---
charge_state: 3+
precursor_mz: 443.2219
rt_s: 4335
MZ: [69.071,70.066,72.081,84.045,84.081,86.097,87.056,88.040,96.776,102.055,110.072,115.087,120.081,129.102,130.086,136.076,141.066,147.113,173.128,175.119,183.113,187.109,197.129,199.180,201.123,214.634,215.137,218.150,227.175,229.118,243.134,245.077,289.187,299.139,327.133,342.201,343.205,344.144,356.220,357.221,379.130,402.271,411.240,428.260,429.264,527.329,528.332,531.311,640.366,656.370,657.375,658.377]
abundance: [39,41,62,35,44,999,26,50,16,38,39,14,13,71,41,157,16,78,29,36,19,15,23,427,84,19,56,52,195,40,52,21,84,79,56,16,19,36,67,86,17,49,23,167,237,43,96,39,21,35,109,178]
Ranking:
  YYLGNADEIAAK [99%]
Calculated monoisotopic mass: 1326.6456 Da
Error: -1.3 ppm
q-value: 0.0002
Taxon: Escherichia coli
Observed mass: 1326.644 Da
Assigned peaks: {"84.045": "E-H2O immonium", "84.081": "K-NH3 immonium", "86.097": "L/I immonium", "87.056": "N immonium", "88.040": "D immonium", "102.055": "E immonium", "129.102": "y1-H2O+", "130.086": "y1-NH3+", "136.076": "Y immonium", "147.113": "y1+", "201.123": "y2-NH3+", "218.150": "y2+", "289.187": "y3+", "299.139": "a2+", "327.133": "b2+", "402.271": "y4+", "531.311": "y5+"}
Further peaks fit a co-eluting peptide: ILEVPVGR, 2+, precursor 441.77. Ions: y1+ 175.119, b2+ 227.175, b3+ 356.220, y4+ 428.260, y5+ 527.329, y6+ 656.370

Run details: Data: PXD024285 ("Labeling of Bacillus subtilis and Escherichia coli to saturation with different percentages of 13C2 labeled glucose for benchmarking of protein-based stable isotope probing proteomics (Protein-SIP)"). Species in the dataset: Escherichia coli and Bacillus subtilis subsp. subtilis 6051-HGW. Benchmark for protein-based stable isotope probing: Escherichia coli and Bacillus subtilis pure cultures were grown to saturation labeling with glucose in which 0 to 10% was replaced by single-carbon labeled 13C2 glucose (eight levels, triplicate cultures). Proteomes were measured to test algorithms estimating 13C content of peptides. The sample: strain: K12; material: cells; medium: M9 minimal medium with glucose; treatment: glucose-2-13C labeling; dose: 0% 13C2 glucose (natural abundance). Protein digestion was performed with trypsin. Which instrument and fragmentation? Q Exactive Plus and HCD.